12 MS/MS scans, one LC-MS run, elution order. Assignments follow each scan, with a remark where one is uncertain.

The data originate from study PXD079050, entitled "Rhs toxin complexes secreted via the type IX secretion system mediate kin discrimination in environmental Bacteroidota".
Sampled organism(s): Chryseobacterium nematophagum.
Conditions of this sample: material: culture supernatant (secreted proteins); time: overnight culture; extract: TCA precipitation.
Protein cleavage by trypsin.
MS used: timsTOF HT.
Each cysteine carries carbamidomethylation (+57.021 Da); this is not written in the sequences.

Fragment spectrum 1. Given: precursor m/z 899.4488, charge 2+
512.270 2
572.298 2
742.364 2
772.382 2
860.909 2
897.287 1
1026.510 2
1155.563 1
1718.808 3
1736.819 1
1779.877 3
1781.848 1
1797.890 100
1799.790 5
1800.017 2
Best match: LKNTDAEGNITETTYK - fairly confident
Modifications: none | Precursor mass error: +2.1 ppm | Backbone bonds with an ion: 5 of 15
Interpreted peaks: 512.270: y4; 572.298: b5; 742.364: y6; 772.382: b7; 1026.510: y9; 1155.563: y10; 1797.890: parent

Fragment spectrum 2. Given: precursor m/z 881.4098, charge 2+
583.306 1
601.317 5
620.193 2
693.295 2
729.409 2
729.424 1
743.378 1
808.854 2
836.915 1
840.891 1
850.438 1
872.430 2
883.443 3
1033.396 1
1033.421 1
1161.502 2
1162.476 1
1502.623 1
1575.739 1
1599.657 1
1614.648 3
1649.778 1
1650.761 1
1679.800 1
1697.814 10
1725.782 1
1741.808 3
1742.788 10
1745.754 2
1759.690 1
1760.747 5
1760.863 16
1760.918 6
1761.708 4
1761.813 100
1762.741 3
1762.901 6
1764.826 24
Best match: M[Oxidation]ENNDYHLKPEDIK - fairly confident
Modifications: oxidation on M1 | Precursor mass error: +0.6 ppm | Backbone bonds with an ion: 5 of 13
Interpreted peaks: 583.306: y5-H2O; 601.317: y5; 620.193: b5; 729.409: y6; 743.378: y12 2+; 1033.396: b8; 1161.502: b9; 1502.623: b12; 1761.813: parent

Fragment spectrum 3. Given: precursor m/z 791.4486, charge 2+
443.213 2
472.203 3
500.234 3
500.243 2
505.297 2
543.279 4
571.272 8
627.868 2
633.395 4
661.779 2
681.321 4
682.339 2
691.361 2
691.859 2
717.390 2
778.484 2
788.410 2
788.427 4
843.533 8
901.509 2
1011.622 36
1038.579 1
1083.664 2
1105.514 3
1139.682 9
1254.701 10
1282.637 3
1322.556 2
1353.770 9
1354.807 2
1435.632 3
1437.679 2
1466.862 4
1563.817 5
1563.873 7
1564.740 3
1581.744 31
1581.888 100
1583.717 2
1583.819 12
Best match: DIVDGAPAPIKTGISK - confident
Modifications: none | Precursor mass error: +3.3 ppm | Backbone bonds with an ion: 9 of 15 | Organism: Chryseobacterium nematophagum
Interpreted peaks: 443.213: b4; 500.234: b5; 505.297: y5; 543.279: a6; 571.272: b6; 627.868: y13 2+; 633.395: y6; 843.533: y8; 1011.622: y10; 1139.682: y12; 1254.701: y13; 1353.770: y14; 1466.862: y15; 1581.888: parent

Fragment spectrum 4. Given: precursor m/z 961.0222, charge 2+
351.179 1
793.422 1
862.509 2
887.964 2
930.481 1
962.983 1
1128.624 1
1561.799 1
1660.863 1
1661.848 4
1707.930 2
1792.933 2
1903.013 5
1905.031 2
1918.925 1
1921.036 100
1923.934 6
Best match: NVHLSEIHELRDFAIK - fairly confident
Modifications: none | Precursor mass error: +4.2 ppm | Backbone bonds with an ion: 7 of 15 | Organism: Chryseobacterium nematophagum
Interpreted peaks: 351.179: b3; 793.422: b7; 862.509: y7; 887.964: b15 2+; 930.481: b8; 1128.624: y9; 1661.848: b14; 1707.930: y14; 1921.036: parent

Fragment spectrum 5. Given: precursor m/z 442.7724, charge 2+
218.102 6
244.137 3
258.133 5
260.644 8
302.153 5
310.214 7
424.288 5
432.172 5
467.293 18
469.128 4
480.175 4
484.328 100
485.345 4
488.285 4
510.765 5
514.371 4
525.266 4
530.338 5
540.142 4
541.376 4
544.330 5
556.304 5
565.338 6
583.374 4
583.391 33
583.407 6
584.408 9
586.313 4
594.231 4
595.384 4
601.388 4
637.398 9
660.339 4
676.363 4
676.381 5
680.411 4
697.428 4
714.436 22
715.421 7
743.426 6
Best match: GLMVPVLR - fairly confident
Modifications: none | Precursor mass error: -1.2 ppm | Backbone bonds with an ion: 3 of 7
Interpreted peaks: 302.153: b3; 310.214: int PVL; 467.293: y4-NH3; 484.328: y4; 583.391: y5; 714.436: y6

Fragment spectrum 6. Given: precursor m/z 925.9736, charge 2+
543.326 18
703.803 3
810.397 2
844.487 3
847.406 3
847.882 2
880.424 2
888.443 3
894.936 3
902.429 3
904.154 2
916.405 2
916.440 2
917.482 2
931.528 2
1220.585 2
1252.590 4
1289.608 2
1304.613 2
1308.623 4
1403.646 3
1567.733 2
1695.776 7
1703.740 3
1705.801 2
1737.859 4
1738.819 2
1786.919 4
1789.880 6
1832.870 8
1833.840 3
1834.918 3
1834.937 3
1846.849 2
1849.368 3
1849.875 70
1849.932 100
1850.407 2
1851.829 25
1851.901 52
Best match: LGIGGQCSFSTTVPGITR - fairly confident
Modifications: only the fixed ones | Precursor mass error: -1.6 ppm | Backbone bonds with an ion: 5 of 17
Interpreted peaks: 543.326: y5; 844.487: y8; 902.429: b9-H2O; 931.528: y9; 1308.623: b13; 1567.733: y15; 1737.859: y17

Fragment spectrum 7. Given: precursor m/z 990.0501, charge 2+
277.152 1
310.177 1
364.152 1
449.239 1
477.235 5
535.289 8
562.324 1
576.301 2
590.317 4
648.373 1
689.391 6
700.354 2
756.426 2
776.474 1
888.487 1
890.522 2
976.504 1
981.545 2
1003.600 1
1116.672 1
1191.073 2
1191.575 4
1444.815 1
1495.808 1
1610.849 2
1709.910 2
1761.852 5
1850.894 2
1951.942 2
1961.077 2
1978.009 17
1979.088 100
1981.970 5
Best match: IGVVDTDYILNKLPQYK - fairly confident
Modifications: none | Precursor mass error: +4.1 ppm | Backbone bonds with an ion: 11 of 16 | Organism: Chryseobacterium nematophagum
Interpreted peaks: 310.177: y2; 535.289: y4; 648.373: y5; 700.354: b7; 776.474: y6; 890.522: y7; 976.504: b9; 981.545: parent-NH3 2+; 1003.600: y8; 1116.672: y9; 1444.815: b13; 1495.808: y12; 1610.849: y13; 1709.910: y14; 1979.088: parent
Probable second peptide in the scan: IYAELVGAAMTADAYHMTAPHPDGVGAIK, 3+, precursor 990.82. Ions: 477.235: b4; 590.317: b5; 689.391: b6; 756.426: y8; 888.487: b9; 1850.894: y18; 1951.942: y19

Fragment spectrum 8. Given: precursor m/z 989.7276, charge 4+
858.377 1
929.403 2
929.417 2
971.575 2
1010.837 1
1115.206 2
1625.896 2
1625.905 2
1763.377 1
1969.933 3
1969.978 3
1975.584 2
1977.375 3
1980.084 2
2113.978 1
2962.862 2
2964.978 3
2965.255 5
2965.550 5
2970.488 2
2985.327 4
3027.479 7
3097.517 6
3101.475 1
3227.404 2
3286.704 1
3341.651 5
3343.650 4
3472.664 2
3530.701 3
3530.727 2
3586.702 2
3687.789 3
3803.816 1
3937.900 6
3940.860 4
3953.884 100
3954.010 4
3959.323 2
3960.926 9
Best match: GPNTGGMGSVAPSPEFTQEHYADFEQHILEPTITGLK - fairly confident
Modifications: none | Precursor mass error: +2.0 ppm | Backbone bonds with an ion: 9 of 36 | Organism: Chryseobacterium nematophagum
Interpreted peaks: 858.377: b10; 929.417: b11; 971.575: y9; 1625.896: y14; 2985.327: b28; 3027.479: y26; 3227.404: b30; 3341.651: y30; 3472.664: y31; 3586.702: y33; 3687.789: y34

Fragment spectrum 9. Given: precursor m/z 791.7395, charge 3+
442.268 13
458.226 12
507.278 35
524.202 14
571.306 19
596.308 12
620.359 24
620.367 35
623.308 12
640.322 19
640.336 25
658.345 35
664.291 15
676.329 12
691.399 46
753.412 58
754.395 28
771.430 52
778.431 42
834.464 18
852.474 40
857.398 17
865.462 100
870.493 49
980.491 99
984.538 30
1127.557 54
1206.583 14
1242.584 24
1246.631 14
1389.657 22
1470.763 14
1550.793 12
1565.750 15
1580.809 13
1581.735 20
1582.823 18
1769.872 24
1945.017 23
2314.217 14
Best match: ITLNESIVNFDFDSSALTSTAK - confident
Modifications: none | Precursor mass error: +9.2 ppm | Backbone bonds with an ion: 14 of 21 | Organism: Chryseobacterium nematophagum
Interpreted peaks: 442.268: b4; 458.226: int TLNE; 507.278: y5; 571.306: b5; 620.359: y6; 640.336: b6-H2O; 658.345: b6; 691.399: y7; 753.412: b7-H2O; 754.395: b7-NH3; 771.430: b7; 778.431: y8; 865.462: y9; 870.493: b8; 980.491: y10; 984.538: b9; 1127.557: y11; 1242.584: y12; 1246.631: b11; 1389.657: y13

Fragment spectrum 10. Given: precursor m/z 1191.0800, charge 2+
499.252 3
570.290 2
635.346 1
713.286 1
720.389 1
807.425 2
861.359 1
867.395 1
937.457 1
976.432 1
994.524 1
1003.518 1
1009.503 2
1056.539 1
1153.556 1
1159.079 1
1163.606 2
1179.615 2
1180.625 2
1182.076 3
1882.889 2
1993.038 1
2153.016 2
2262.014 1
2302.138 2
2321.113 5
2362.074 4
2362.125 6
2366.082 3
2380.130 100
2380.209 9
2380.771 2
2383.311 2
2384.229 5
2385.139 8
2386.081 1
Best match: LDGNVACMVNGAGLAMATM[Oxidation]DIIK - fairly confident
Modifications: oxidation on M19 | Precursor mass error: +8.2 ppm | Backbone bonds with an ion: 8 of 22 | Organism: Chryseobacterium nematophagum
Interpreted peaks: 499.252: b5; 570.290: b6; 635.346: y5; 713.286: b7-NH3; 807.425: y7; 861.359: b8; 1009.503: y9; 1179.615: y11; 1180.625: y11 isotope; 1182.076: parent-H2O 2+; 1882.889: y18; 2153.016: y21

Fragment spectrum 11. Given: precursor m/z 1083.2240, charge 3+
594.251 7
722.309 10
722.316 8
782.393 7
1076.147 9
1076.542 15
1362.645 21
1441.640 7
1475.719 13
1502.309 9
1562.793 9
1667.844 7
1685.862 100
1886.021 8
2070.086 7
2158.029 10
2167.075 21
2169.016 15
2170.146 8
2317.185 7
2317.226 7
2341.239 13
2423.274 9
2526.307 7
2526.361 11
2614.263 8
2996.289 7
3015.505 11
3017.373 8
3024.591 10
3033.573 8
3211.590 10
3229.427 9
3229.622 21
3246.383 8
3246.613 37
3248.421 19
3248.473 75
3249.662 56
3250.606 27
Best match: SFSGTNQPLFVIDGVPIINNNINSSSQATGR - tentative
Interpreted peaks: 594.251: b6; 722.309: b7; 1076.542: y21-NH3 2+; 1362.645: y13; 1475.719: y14; 1562.793: b15; 1667.844: y16-H2O; 1685.862: y16; 1886.021: b18; 2070.086: y20; 2341.239: b22; 2526.307: y24

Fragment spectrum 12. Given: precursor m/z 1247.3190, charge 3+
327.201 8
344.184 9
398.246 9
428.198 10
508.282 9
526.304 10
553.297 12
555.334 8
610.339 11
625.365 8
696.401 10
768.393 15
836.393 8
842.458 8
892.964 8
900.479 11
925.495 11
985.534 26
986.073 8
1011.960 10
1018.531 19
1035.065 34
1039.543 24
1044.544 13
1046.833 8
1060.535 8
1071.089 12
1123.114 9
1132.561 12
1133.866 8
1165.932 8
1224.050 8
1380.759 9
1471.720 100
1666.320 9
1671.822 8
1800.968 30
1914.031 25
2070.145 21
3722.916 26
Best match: NLVAAGVADEVLVQVSYAIGVAEPCGLYINTFGTTK - fairly confident
Modifications: only the fixed ones | Precursor mass error: +4.6 ppm | Backbone bonds with an ion: 11 of 35 | Organism: Chryseobacterium nematophagum
Interpreted peaks: 327.201: b3; 398.246: b4; 428.198: int PCGL; 508.282: b6-H2O; 526.304: b6; 553.297: y5; 625.365: b7; 696.401: b8; 768.393: y7; 836.393: y15 2+; 1039.543: b11; 1044.544: y9; 1471.720: y13; 1671.822: y15